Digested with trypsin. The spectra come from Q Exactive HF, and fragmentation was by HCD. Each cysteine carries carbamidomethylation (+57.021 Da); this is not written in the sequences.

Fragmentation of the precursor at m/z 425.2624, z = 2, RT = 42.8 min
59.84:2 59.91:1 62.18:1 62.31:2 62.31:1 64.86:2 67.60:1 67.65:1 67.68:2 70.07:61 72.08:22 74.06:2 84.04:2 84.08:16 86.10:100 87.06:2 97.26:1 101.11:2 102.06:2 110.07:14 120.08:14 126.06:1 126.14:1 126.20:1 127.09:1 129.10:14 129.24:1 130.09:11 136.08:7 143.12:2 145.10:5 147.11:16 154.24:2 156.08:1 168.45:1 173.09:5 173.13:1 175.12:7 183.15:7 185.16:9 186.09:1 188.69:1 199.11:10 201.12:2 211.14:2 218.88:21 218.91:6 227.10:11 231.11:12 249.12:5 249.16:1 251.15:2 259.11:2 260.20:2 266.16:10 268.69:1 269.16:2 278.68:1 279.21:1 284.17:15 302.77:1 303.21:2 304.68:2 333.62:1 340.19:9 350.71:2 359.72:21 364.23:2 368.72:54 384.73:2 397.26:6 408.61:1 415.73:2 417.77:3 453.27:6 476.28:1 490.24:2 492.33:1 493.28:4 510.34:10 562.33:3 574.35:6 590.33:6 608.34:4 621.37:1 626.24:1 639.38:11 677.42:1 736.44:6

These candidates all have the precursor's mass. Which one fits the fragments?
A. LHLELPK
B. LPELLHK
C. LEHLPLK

Candidate B.

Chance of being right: 99%
Interpreted peaks: 70.07 -> imm(P) | 84.04 -> imm(E-18) | 84.08 -> imm(K-17) | 86.10 -> imm(L/I) | 101.11 -> imm(K) | 102.06 -> imm(E) | 110.07 -> imm(H) | 129.10 -> y1-18 | 130.09 -> y1-17 | 147.11 -> y1 | 183.15 -> a2 | 199.11 -> internal PE-28 | 211.14 -> b2 | 227.10 -> internal PE | 251.15 -> internal LH | 266.16 -> y2-18 | 284.17 -> y2 | 340.19 -> b3 | 359.72 -> y6-18^2 | 364.23 -> internal LLH | 368.72 -> y6^2 | 397.26 -> y3 | 453.27 -> b4 | 493.28 -> internal ELLH | 510.34 -> y4 | 590.33 -> internal PELLH | 621.37 -> y5-18 | 639.38 -> y5 | 736.44 -> y6